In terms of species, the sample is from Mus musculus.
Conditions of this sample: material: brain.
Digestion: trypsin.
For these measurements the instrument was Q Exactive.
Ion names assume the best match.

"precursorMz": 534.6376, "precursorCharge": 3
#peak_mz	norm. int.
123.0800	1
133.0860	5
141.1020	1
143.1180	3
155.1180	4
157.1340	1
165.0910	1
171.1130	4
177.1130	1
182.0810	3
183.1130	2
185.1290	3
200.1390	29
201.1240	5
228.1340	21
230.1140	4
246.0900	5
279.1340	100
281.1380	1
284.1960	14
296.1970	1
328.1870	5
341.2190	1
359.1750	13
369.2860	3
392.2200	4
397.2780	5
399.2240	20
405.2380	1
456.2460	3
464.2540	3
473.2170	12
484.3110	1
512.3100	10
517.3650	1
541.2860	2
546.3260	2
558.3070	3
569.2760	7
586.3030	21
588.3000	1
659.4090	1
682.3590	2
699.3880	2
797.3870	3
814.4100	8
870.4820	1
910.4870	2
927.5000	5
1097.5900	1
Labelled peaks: 182.0810 = y1 | 279.1340 = y2 | 392.2200 = y3 | 228.1340 = b2 | 359.1750 = b3 | 473.2170 = b4 | 586.3030 = b5 | 699.3880 = b6 | 814.4100 = b7 | 927.5000 = b8 | 1097.5900 = b10 | 569.2760 = b5-NH3 | 682.3590 = b6-NH3 | 797.3870 = b7-NH3 | 200.1390 = a2 | 558.3070 = a5 | 143.1180 = int VA-CO | 157.1340 = int AI-CO | 171.1130 = int VA | 185.1290 = int AI | 246.0900 = int MN | 284.1960 = int IVA | 328.1870 = int DIV | 341.2190 = int NLI | 397.2780 = int IVAI | 399.2240 = int DIVA | 456.2460 = int NLID
Sequences that fit:
#1 NIMNLIDIVAIIPY (50%)
#2 NIMNIIDIVAIIPY (50%)
I/L variants: identical fragment masses.
Neutral mass: 1600.891 Da